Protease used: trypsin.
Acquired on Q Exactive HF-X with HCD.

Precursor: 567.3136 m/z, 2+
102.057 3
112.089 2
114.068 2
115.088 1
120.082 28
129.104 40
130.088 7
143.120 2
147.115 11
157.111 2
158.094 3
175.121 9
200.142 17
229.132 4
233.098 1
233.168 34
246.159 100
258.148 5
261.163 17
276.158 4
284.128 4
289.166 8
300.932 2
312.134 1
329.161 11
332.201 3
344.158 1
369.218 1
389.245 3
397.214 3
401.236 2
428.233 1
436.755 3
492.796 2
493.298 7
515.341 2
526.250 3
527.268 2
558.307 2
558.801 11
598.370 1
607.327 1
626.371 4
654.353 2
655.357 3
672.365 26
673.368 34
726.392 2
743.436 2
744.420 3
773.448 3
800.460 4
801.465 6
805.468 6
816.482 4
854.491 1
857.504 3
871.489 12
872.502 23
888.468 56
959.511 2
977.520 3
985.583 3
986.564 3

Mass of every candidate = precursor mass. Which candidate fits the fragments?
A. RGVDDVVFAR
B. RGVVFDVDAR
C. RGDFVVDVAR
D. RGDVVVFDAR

Candidate D: RGDVVVFDAR. Tally of matched b and y ions: 6 for A, 5 for B, 7 for C and 10 for D.

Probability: 99%
Annotated peaks:
175.121	y1
246.159	y2
607.327	y5
805.468	y7
977.520	y9
329.161	b3
428.233	b4
626.371	b6
773.448	b7
888.468	b8
959.511	b9
157.111	y1-H2O
158.094	y1-NH3
229.132	y2-NH3
344.158	y3-NH3
312.134	b3-NH3
558.307	prec-H2O 2+
558.801	prec-NH3 2+
112.089	imm(R-NH3)
120.082	imm(F)